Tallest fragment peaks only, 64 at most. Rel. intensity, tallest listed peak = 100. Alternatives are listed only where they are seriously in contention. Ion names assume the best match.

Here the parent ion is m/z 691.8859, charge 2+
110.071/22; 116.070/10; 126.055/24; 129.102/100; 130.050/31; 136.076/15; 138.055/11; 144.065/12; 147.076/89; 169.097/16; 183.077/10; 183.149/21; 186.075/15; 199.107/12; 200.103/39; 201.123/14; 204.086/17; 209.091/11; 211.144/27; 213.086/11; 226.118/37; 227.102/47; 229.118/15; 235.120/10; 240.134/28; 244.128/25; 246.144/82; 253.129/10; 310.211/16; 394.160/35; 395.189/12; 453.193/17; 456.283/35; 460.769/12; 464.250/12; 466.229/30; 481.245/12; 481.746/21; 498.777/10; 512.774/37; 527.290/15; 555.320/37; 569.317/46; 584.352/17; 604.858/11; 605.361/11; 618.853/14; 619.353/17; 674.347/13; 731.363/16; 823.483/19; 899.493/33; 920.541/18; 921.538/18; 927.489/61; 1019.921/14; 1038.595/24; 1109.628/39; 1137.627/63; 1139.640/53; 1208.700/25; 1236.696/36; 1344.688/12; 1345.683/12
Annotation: 130.050: y1-NH3, 147.076: y1, 183.149: int. PI-CO, 211.144: int. PI, 226.118: b2-H2O, 227.102: b2-NH3, 229.118: y2-NH3, 244.128: b2, 246.144: y2, 310.211: int. VPI, 456.283: y4, 464.250: b8(2+), 512.774: b9(2+), 569.317: b10(2+), 618.853: b11(2+), 619.353: b11(2+)+i, 731.363: b6, 899.493: a8, 927.489: b8, 1038.595: y9, 1109.628: a10, 1137.627: b10, 1139.640: y10, 1208.700: a11, 1236.696: b11
Top candidate: DKTTERPVPIVQ, almost certain
Calculated mass: 1381.7565 Da
Bond coverage: 7 of 11
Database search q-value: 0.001
Measured neutral mass: 1381.757 Da
Residues whose order the peaks leave open: D1-K2, T4-R6, P7-V8

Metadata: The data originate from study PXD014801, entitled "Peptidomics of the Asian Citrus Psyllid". Taxon: Diaphorina citri. There was no protease digestion in this experiment. Acquisition instrument: Orbitrap Fusion Lumos.